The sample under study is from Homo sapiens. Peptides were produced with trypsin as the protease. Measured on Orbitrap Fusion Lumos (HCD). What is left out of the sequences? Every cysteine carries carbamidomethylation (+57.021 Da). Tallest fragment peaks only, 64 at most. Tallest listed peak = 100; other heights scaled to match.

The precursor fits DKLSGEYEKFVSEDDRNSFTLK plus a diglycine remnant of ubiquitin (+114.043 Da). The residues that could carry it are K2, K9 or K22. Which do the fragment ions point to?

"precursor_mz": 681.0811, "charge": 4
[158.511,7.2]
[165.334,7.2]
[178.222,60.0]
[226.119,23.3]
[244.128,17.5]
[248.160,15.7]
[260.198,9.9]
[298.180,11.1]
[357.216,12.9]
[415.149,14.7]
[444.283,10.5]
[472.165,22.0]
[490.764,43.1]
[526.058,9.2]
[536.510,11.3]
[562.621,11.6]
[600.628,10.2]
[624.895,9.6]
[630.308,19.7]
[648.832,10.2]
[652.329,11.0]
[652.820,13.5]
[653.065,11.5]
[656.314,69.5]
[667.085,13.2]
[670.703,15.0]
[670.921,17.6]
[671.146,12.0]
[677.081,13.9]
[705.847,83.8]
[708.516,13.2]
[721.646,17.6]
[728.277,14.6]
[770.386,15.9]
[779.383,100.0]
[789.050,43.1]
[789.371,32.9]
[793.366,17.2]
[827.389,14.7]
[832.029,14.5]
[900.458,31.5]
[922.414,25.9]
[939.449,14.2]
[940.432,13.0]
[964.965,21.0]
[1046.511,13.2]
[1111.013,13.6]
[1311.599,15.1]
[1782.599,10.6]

The modification is placed on K9, which gives DKLSGEYEK[GG]FVSEDDRNSFTLK. Fits K9, not K2: y19+++ at 789.050, y14++ at 900.458 and b8 at 922.414. Evidence: b10++ at 656.314, b11++ at 705.847 and y13++ at 779.383. Fits K9. Does not fit K22.

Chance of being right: 0.99
Peak identities: 226.119 b2-H2O, 244.128 b2, 260.198 y2, 298.180 y5++, 357.216 b3, 490.764 y8++, 600.628 y14+++, 630.308 b6, 656.314 b10++, 705.847 b11++, 770.386 y13-H2O++, 779.383 y13++, 789.050 y19+++, 793.366 b7, 900.458 y14++, 922.414 b8, 964.965 y15++, 1046.511 y16++, 1111.013 y17++, 1311.599 b10